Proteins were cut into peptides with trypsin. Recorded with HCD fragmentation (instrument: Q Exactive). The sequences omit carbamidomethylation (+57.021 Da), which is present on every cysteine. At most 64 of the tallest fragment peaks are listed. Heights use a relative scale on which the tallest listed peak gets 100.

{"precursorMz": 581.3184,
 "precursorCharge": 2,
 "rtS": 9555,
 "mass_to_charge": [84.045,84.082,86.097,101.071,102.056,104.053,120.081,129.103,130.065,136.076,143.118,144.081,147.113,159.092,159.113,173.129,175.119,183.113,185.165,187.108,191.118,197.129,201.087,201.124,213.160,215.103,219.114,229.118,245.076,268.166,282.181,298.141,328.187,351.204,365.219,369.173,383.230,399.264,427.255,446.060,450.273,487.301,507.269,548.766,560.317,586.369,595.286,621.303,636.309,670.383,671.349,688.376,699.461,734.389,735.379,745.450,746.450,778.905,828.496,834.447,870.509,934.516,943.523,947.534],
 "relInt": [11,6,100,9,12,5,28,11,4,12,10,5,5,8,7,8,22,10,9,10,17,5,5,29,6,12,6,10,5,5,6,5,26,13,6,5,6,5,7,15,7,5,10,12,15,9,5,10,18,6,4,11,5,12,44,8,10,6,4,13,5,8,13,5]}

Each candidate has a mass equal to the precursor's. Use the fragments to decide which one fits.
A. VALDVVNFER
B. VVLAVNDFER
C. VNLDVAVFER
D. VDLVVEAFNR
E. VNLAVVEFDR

D, VDLVVEAFNR.

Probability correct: 0.99
Interpreted peaks:
- imm L/I, 86.097
- y6, 735.379
- int. DL-CO, 201.124
- imm F, 120.081
- b3, 328.187
- y1, 175.119
- y5, 636.309
- int. AF-CO, 191.118
- y7, 834.447
- b2, 215.103
- imm E, 102.056
- imm E-H2O, 84.045
- y4, 507.269
- a2, 187.108
- int. DL, 229.118
- int. LV-CO, 185.165
- b4, 427.255
- int. LV, 213.160
- int. AF, 219.114
- y8, 947.534
- int. EA, 201.087
- a4, 399.264